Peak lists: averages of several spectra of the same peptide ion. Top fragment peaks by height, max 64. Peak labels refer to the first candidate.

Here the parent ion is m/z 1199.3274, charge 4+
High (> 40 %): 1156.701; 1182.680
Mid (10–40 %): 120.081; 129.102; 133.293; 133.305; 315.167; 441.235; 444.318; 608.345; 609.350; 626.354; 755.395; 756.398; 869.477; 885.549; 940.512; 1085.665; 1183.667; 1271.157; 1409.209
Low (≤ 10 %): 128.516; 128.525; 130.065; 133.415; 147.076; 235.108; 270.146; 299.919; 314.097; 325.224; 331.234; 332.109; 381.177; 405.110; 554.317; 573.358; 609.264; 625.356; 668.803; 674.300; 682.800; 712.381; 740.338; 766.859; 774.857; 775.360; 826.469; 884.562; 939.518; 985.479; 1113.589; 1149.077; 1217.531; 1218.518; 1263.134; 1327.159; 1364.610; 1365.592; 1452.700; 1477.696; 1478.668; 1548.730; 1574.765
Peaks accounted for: y24^2+ 1271.157, imm(F) 120.081, y6-H2O 626.354, y39^3+ 1452.700, b10^2+ 609.264, b6 712.381, b10 1217.531, y1 147.076, y9 985.479, b40^3+ 1478.668, b11^2+ 682.800, b11-NH3^2+ 674.300, b12 1477.696, b11 1364.610, b3 325.224, y10 1113.589, b13 1548.730, b13^2+ 774.857, b10 iso1 1218.518
Candidates, best first:
1) KPVNSWTC[+57.0215]EDFLAVDESFQPTAVGFAEALNNKDKPEDAVLDVQ: good
Mods: carbamidomethylation on C8
Chemical formula: C212H321N53O72S
Calculated mass: 4793.2807 Da
Intensity explained: 20%
Bond coverage: 12 of 42
Order not shown by the fragments: K1-V3, S5-W6, T7-D10, V14-Q19, P20-D33, P35-L40, D41-V42

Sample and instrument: Biological source: Escherichia coli. Fragmentation = HCD.